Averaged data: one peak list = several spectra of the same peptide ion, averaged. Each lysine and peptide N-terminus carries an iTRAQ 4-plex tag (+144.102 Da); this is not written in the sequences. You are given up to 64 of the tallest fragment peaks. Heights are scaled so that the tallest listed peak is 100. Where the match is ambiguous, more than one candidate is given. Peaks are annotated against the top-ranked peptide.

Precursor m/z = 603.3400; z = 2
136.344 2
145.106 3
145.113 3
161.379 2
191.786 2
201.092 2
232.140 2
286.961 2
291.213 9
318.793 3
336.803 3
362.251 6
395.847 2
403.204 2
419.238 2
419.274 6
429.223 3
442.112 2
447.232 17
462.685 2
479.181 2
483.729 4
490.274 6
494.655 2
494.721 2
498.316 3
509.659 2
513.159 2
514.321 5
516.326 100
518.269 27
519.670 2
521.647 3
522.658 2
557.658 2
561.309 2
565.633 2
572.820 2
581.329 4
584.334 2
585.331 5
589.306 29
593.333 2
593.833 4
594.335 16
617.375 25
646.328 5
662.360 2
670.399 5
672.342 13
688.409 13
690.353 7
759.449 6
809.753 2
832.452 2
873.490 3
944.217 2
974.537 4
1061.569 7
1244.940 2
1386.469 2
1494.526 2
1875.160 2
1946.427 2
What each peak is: y1 +K 291.213, y2 +A 362.251, y3 +G 419.274, y4 +P 516.326, y5 +T 617.375, y6 +A 688.409, y7 +A 759.449, y8 +N 873.490, y9 +T 974.537, b1 +S 232.140, b3 +TN 447.232, b4 +A 518.269, b5 +A 589.306, b6 +T 690.353, y4-H2O 498.316, y6-H2O 670.399, b3-H2O 429.223, b6-H2O 672.342, a3 419.238, a4 490.274, a5 561.309, a6 662.360, prec-H2O^2 594.335, cleaved tag 145.106
Peptide: STNAATPGAK [very strong]
Modifications: only the fixed ones
Formula: C45[13C]6H88N14[15N]2O17
Cleavages seen: 9 of 9
Order taken from the database: none

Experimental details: The sample analysed here came from Plasmodium falciparum. Ion dissociation was performed by HCD.